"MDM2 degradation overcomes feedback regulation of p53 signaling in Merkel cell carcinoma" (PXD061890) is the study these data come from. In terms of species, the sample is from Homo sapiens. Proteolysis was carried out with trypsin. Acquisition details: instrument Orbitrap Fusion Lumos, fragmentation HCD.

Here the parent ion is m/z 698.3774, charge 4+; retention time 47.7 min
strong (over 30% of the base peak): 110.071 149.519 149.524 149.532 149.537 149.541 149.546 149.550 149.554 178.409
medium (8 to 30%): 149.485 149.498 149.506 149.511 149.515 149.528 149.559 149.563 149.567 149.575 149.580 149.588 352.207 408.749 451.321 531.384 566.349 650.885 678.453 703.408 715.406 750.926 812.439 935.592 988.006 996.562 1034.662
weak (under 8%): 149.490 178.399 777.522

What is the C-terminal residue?
The residue is lysine (K).

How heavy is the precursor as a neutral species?
Taking the proton mass 1.00728 off the m/z and then multiplying by 4 gives 2789.480 Da.

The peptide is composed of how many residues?
Residue count: 19.

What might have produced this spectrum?
[TMTpro]-ILFVTGVHEEATEEDIHDK[TMTpro]
Estimated confidence: 99%

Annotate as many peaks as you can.
451.321: y1, 566.349: y2, 703.408: y3, 352.207: y3^2, 408.749: y4^2, 531.384: b2, 678.453: b3, 777.522: b4, 935.592: b6, 1034.662: b7, 650.885: b9^2, 715.406: b10^2, 750.926: b11^2, 988.006: b15^2, 110.071: immonium H

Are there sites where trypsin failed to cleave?
No, none.

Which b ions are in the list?
b2, b3, b4, b6, b7, b9, b10, b11 and b15.

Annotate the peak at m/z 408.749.
m/z 408.749 is labelled y4^2, which refers to the last 4 residues (IHDK), charge 2+.

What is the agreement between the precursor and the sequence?
theoretical_mz=698.3756; error=+2.6 ppm.